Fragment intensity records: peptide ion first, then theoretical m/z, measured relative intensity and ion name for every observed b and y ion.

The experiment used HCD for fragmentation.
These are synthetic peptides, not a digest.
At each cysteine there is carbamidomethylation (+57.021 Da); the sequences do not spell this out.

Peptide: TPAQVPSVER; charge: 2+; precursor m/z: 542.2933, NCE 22
m/z 175.119; i 392; ann y(1)
m/z 199.108; i 1432; ann b(2)
m/z 270.145; i 1335; ann b(3)
m/z 304.162; i 88; ann y(2)
m/z 398.203; i 2453; ann b(4)
m/z 407.725; i 85; ann y(7)++
m/z 443.243; i 899; ann y(8)++
m/z 490.262; i 114; ann y(4)
m/z 491.769; i 5439; ann y(9)++
m/z 497.272; i 3942; ann b(5)
m/z 587.315; i 9999; ann y(5)
m/z 686.383; i 3540; ann y(6)
m/z 814.442; i 2104; ann y(7)
m/z 885.479; i 2470; ann y(8)
m/z 909.468; i 146; ann b(9)
m/z 982.532; i 101; ann y(9)

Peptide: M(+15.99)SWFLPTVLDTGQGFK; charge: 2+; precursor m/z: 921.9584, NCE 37
m/z 147.113; i 793; ann y(1)
m/z 235.075; i 3667; ann b(2)
m/z 294.181; i 1108; ann y(2)
m/z 351.203; i 1689; ann y(3)
m/z 421.154; i 9999; ann b(3)
m/z 479.261; i 913; ann y(4)
m/z 536.283; i 3469; ann y(5)
m/z 568.222; i 539; ann b(4)
m/z 637.330; i 6069; ann y(6)
m/z 752.357; i 3066; ann y(7)
m/z 865.441; i 2524; ann y(8)
m/z 964.510; i 1420; ann y(9)
m/z 1065.557; i 999; ann y(10)
m/z 1162.610; i 8153; ann y(11)
m/z 1275.694; i 1222; ann y(12)
m/z 1422.763; i 648; ann y(13)

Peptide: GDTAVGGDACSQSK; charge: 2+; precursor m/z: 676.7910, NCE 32
m/z 173.056; i 151; ann b(2)
m/z 234.145; i 543; ann y(2)
m/z 274.103; i 1927; ann b(3)
m/z 345.140; i 2479; ann b(4)
m/z 362.203; i 288; ann y(3)
m/z 444.209; i 754; ann b(5)
m/z 449.235; i 995; ann y(4)
m/z 501.230; i 227; ann b(6)
m/z 504.724; i 274; ann y(10)++
m/z 558.252; i 209; ann b(7)
m/z 609.266; i 557; ann y(5)
m/z 680.303; i 1390; ann y(6)
m/z 795.330; i 542; ann y(7)
m/z 852.352; i 1540; ann y(8)
m/z 909.373; i 9999; ann y(9)
m/z 991.379; i 150; ann b(11)
m/z 1008.441; i 3366; ann y(10)
m/z 1079.479; i 485; ann y(11)

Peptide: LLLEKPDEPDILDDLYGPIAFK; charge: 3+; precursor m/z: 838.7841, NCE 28
m/z 147.113; i 987; ann y(1)
m/z 227.175; i 4450; ann b(2)
m/z 294.181; i 1692; ann y(2)
m/z 340.259; i 952; ann b(3)
m/z 365.218; i 2272; ann y(3)
m/z 398.224; i 128; ann y(7)++
m/z 454.766; i 126; ann y(8)++
m/z 469.302; i 1218; ann b(4)
m/z 478.302; i 166; ann y(4)
m/z 575.355; i 2442; ann y(5)
m/z 575.803; i 2978; ann b(10)++
m/z 597.397; i 591; ann b(5)
m/z 632.377; i 9745; ann y(6)
m/z 688.887; i 517; ann b(12)++
m/z 746.401; i 500; ann b(13)++
m/z 788.917; i 353; ann y(14)++
m/z 795.440; i 9999; ann y(7)
m/z 803.914; i 2446; ann b(14)++
m/z 809.477; i 380; ann b(7)
m/z 860.456; i 539; ann b(15)++
m/z 908.524; i 1705; ann y(8)
m/z 938.519; i 2290; ann b(8)
m/z 941.988; i 134; ann b(16)++
m/z 959.478; i 388; ann y(17)++
m/z 1023.551; i 3171; ann y(9)
m/z 1088.046; i 279; ann y(19)++
m/z 1138.578; i 5727; ann y(10)
m/z 1144.589; i 1261; ann y(20)++
m/z 1150.599; i 4431; ann b(10)
m/z 1201.130; i 238; ann y(21)++
m/z 1251.662; i 2231; ann y(11)
m/z 1263.683; i 3186; ann b(11)
m/z 1364.746; i 190; ann y(12)
m/z 1376.767; i 336; ann b(12)
m/z 1479.773; i 142; ann y(13)
m/z 1491.794; i 145; ann b(13)
m/z 1576.826; i 169; ann y(14)
m/z 1606.821; i 521; ann b(14)
m/z 1719.905; i 127; ann b(15)

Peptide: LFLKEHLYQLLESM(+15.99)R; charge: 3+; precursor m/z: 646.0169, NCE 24
m/z 175.119; i 621; ann y(1)
m/z 261.160; i 5912; ann b(2)
m/z 326.160; i 620; ann y(5)++
m/z 374.244; i 716; ann b(3)
m/z 382.702; i 190; ann y(6)++
m/z 384.724; i 758; ann b(6)++
m/z 409.186; i 2379; ann y(3)
m/z 441.266; i 1770; ann b(7)++
m/z 446.731; i 710; ann y(7)++
m/z 522.797; i 3579; ann b(8)++
m/z 528.263; i 1304; ann y(8)++
m/z 538.229; i 7255; ann y(4)
m/z 584.805; i 323; ann y(9)++
m/z 586.827; i 7758; ann b(9)++
m/z 643.369; i 7812; ann b(10)++
m/z 651.313; i 9101; ann y(5)
m/z 653.335; i 944; ann y(10)++
m/z 699.911; i 3852; ann b(11)++
m/z 717.856; i 931; ann y(11)++
m/z 764.397; i 7118; ann y(6)
m/z 768.440; i 2396; ann b(6)
m/z 781.903; i 3144; ann y(12)++
m/z 838.445; i 9999; ann y(13)++
m/z 881.524; i 2095; ann b(7)
m/z 892.456; i 4138; ann y(7)
m/z 911.980; i 2228; ann y(14)++
m/z 1044.588; i 1271; ann b(8)
m/z 1055.519; i 1931; ann y(8)
m/z 1172.646; i 332; ann b(9)

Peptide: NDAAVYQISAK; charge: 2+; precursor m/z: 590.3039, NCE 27
m/z 147.113; i 525; ann y(1)
m/z 218.150; i 521; ann y(2)
m/z 230.077; i 9530; ann b(2)
m/z 301.114; i 9999; ann b(3)
m/z 305.182; i 2044; ann y(3)
m/z 355.198; i 55; ann y(6)++
m/z 372.151; i 5639; ann b(4)
m/z 404.732; i 272; ann y(7)++
m/z 418.266; i 1348; ann y(4)
m/z 440.250; i 103; ann y(8)++
m/z 471.220; i 1189; ann b(5)
m/z 475.769; i 114; ann y(9)++
m/z 533.282; i 141; ann y(10)++
m/z 546.325; i 1498; ann y(5)
m/z 634.283; i 132; ann b(6)
m/z 709.388; i 9335; ann y(6)
m/z 762.342; i 95; ann b(7)
m/z 808.456; i 7040; ann y(7)
m/z 875.426; i 103; ann b(8)
m/z 879.493; i 6957; ann y(8)
m/z 950.531; i 4379; ann y(9)
m/z 1065.557; i 399; ann y(10)

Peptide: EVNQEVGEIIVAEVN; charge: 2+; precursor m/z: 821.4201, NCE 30
m/z 133.061; i 9999; ann y(1)
m/z 229.118; i 2776; ann b(2)
m/z 232.129; i 9774; ann y(2)
m/z 343.161; i 2312; ann b(3)
m/z 361.172; i 1893; ann y(3)
m/z 432.209; i 1556; ann y(4)
m/z 471.220; i 1727; ann b(4)
m/z 531.277; i 1601; ann y(5)
m/z 600.262; i 3496; ann b(5)
m/z 644.361; i 1691; ann y(6)
m/z 699.331; i 3474; ann b(6)
m/z 885.395; i 4416; ann b(8)
m/z 998.479; i 7665; ann b(9)
m/z 1111.563; i 8158; ann b(10)
m/z 1281.668; i 1462; ann b(12)

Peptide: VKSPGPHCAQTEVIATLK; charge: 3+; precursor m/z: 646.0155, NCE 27
m/z 147.113; i 278; ann y(1)
m/z 228.171; i 2617; ann b(2)
m/z 260.197; i 127; ann y(2)
m/z 315.203; i 1288; ann b(3)
m/z 361.245; i 155; ann y(3)
m/z 432.213; i 178; ann b(8)++
m/z 432.282; i 302; ann y(4)
m/z 467.732; i 111; ann b(9)++
m/z 531.761; i 554; ann b(10)++
m/z 545.366; i 415; ann y(5)
m/z 644.434; i 510; ann y(6)
m/z 646.806; i 3230; ann b(12)++
m/z 685.858; i 109; ann y(12)++
m/z 696.340; i 188; ann b(13)++
m/z 734.385; i 588; ann y(13)++
m/z 762.896; i 974; ann y(14)++
m/z 773.477; i 372; ann y(7)
m/z 811.422; i 5771; ann y(15)++
m/z 854.938; i 9999; ann y(16)++
m/z 874.524; i 683; ann y(8)
m/z 918.985; i 550; ann y(17)++
m/z 1073.620; i 481; ann y(10)
m/z 1233.651; i 171; ann y(11)

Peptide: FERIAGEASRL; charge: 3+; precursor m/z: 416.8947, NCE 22
m/z 132.102; i 2981; ann y(1)
m/z 223.640; i 746; ann y(4)++
m/z 273.655; i 781; ann b(4)++
m/z 277.118; i 780; ann b(2)
m/z 309.174; i 1789; ann b(5)++
m/z 337.685; i 799; ann b(6)++
m/z 375.235; i 4279; ann y(3)
m/z 402.206; i 2954; ann b(7)++
m/z 433.219; i 729; ann b(3)
m/z 446.272; i 8842; ann y(4)
m/z 486.783; i 4533; ann y(9)++
m/z 546.303; i 1284; ann b(4)
m/z 551.304; i 9999; ann y(10)++
m/z 575.315; i 1795; ann y(5)
m/z 617.341; i 2798; ann b(5)
m/z 632.336; i 5239; ann y(6)
m/z 674.362; i 2431; ann b(6)
m/z 703.373; i 1144; ann y(7)
m/z 803.405; i 2123; ann b(7)

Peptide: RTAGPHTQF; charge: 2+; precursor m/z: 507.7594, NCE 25
m/z 166.086; i 98; ann y(1)
m/z 294.145; i 1451; ann y(2)
m/z 310.667; i 1204; ann b(6)++
m/z 329.193; i 218; ann b(3)
m/z 361.191; i 2036; ann b(7)++
m/z 386.215; i 535; ann b(4)
m/z 395.193; i 1399; ann y(3)
m/z 425.220; i 9999; ann b(8)++
m/z 483.267; i 318; ann b(5)
m/z 532.251; i 148; ann y(4)
m/z 620.326; i 4270; ann b(6)
m/z 629.304; i 274; ann y(5)
m/z 686.326; i 346; ann y(6)
m/z 721.374; i 2602; ann b(7)
m/z 858.410; i 147; ann y(8)